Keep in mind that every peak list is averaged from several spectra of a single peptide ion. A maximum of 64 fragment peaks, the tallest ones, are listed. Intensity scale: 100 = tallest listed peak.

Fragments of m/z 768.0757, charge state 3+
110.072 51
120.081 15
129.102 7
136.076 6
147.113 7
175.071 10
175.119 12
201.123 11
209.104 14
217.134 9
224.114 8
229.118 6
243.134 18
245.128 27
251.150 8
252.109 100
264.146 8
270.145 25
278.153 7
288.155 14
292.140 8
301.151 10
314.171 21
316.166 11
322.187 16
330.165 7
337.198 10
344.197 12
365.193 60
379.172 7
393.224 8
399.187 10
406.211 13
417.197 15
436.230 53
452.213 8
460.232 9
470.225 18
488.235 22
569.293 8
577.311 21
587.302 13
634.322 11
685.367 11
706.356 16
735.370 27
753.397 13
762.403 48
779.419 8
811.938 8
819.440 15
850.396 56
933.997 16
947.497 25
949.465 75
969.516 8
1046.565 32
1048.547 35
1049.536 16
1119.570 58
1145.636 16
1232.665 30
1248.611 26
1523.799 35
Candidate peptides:
1. (carb)-AHLAPFVPGHSVVQIEGMLTR (very strong)
PTMs: carbamylation on the N-terminus; Calculated monoisotopic mass: 2301.2052 Da; Bond coverage: 14 of 20; Species: Escherichia coli
Marked peaks: Imm-H at 110.07; Imm-F at 120.08; y1 at 175.12; int. PF-28 at 217.13; a2 at 224.11; int. IE at 243.13; int. PF at 245.13; int. HL at 251.15; b2 at 252.11; int. PGH at 292.14; int. APF at 316.17; int. HLA at 322.19; a3 at 337.20; int. PFV at 344.20; b3 at 365.19; int. PGHS at 379.17; b4 at 436.23; y5 at 577.31; y12(2+) at 685.37; y6 at 706.36; y14-18(2+) at 753.40; y14(2+) at 762.40; b7 at 779.42; y15(2+) at 811.94; y7 at 819.44; y17(2+) at 934.00; y8 at 947.50; y18(2+) at 969.52; y9 at 1046.57; y10 at 1145.64; y11 at 1232.67; y14 at 1523.80

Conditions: The sample comes from Escherichia coli. The data were collected using HCD fragmentation.